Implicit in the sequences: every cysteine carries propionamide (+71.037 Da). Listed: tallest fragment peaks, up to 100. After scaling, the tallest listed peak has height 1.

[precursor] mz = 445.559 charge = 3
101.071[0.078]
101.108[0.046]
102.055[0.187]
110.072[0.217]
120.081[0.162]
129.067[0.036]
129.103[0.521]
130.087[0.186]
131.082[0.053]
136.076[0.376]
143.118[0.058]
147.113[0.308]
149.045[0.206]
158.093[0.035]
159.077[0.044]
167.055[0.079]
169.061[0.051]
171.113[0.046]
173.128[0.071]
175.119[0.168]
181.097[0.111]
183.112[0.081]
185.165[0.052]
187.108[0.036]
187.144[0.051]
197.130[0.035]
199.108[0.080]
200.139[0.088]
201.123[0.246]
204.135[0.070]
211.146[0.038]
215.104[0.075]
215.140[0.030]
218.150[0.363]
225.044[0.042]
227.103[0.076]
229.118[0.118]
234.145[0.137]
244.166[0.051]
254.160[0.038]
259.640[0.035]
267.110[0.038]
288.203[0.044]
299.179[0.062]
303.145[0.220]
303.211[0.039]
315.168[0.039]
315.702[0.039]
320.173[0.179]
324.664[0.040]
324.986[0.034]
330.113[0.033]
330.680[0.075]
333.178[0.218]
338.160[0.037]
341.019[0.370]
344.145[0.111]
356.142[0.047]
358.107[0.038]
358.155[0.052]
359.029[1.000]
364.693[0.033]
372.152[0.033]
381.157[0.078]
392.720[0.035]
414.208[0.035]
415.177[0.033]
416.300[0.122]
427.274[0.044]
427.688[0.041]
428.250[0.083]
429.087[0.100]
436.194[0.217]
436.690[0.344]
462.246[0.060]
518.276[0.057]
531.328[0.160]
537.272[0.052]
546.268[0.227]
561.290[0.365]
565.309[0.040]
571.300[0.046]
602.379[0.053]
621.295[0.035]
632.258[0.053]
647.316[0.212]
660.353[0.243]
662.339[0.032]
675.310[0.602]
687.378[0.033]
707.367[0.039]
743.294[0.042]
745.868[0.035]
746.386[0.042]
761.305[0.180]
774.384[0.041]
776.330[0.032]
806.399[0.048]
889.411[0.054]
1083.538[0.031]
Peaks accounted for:
* 101.108 = Imm-K
* 102.055 = Imm-E
* 129.103 = y1-H2O
* 130.087 = y1-NH3
* 136.076 = Imm-Y
* 147.113 = y1
* 200.139 = y2-H2O
* 201.123 = y2-NH3
* 218.150 = y2
* 303.145 = b2-NH3
* 315.168 = y3-H2O
* 320.173 = b2
* 330.680 = y6 2+
* 333.178 = y3
* 338.160 = b5 2+
* 344.145 = EVD internal
* 428.250 = y4-H2O
* 436.194 = b7-H2O 2+
* 436.690 = b7-NH3 2+
* 518.276 = a4
* 546.268 = b4
* 561.290 = y5
* 647.316 = a5
* 660.353 = y6
* 675.310 = b5
* 746.386 = a6
* 774.384 = b6
* 889.411 = b7
ID: YRPEEVDIDAK
Estimated confidence: very strong, 99%
Next best: n/a
Calculated monoisotopic mass: 1333.6514 Da
Share of listed intensity explained: 49%
Cleavages seen: 8 of 10
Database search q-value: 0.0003
Protein: Pleckstrin homology domain-containing family A member 5 (PLEKHA5, Q9HAU0)

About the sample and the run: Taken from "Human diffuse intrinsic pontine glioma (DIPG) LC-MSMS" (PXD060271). The biological source of the sample is Homo sapiens. Protease for the digest: trypsin. Acquired on Q Exactive HF with HCD.